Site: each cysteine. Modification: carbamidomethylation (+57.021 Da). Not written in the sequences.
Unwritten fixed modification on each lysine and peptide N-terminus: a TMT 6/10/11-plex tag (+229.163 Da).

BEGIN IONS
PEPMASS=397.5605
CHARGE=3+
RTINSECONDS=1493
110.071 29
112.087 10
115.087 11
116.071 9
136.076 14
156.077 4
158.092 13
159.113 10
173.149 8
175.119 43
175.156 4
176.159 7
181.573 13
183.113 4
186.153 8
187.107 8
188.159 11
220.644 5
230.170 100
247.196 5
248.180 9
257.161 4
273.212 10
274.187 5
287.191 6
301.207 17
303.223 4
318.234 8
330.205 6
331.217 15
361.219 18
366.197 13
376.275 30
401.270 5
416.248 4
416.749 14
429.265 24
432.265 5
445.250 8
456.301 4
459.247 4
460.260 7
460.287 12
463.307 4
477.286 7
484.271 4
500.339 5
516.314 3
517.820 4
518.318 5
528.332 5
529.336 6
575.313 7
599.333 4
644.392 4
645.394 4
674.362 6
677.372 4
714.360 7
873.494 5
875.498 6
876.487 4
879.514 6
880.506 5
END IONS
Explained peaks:
112.087 immonium R-NH3
158.092 y1-NH3
175.119 y1
230.170 intact tag
257.161 y2-NH3
274.187 y2
303.223 a1
331.217 b1
361.219 y3
366.197 b4^2
432.265 a2
459.247 b6^2
460.260 b2
460.287 y4
575.313 y5
599.333 b3-NH3
714.360 b4-NH3
Ranked matches:
1. TERDVSVR, probability 99%
Mods: only the fixed ones
Theoretical neutral mass: 1189.6618 Da
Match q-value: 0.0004

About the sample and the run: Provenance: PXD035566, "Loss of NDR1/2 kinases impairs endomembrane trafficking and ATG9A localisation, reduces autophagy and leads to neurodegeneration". Taxon: Mus musculus. Digestion enzyme: trypsin. The instrument was Orbitrap Eclipse, and the fragmentation method was HCD.